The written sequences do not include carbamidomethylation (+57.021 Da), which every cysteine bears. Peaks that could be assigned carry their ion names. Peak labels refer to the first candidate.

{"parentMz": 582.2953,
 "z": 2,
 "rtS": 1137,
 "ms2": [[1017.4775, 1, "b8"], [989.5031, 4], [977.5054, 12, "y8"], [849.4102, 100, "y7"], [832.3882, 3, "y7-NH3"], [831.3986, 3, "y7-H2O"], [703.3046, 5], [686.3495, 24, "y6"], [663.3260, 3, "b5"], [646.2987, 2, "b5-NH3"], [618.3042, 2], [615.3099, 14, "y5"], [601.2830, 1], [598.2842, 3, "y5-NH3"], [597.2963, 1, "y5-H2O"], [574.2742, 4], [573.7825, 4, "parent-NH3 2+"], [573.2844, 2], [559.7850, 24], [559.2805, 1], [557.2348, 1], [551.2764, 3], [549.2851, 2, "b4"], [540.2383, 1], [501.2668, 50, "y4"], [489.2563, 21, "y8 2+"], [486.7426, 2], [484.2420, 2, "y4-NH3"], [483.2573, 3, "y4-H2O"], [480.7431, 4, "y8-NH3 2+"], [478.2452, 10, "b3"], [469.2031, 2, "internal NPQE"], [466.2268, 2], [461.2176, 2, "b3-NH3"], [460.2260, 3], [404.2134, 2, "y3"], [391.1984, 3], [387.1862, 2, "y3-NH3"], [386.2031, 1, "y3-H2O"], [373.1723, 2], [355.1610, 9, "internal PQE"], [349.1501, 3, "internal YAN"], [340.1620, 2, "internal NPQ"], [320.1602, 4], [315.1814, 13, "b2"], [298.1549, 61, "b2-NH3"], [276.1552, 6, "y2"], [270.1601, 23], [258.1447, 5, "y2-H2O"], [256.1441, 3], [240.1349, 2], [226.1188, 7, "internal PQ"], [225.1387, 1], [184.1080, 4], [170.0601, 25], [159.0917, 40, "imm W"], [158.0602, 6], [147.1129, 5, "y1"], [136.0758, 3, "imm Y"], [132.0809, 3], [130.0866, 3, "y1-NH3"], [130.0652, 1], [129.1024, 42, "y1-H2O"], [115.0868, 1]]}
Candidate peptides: {"WKYANPQEK": "99%"}
Modified residues: none; Calculated mass: 1162.5771 Da; Backbone bonds with an ion: 8 of 8

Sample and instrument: Sample details: run type: standard. Acquired with HCD fragmentation. No biological sample was used; the peptides were synthesised.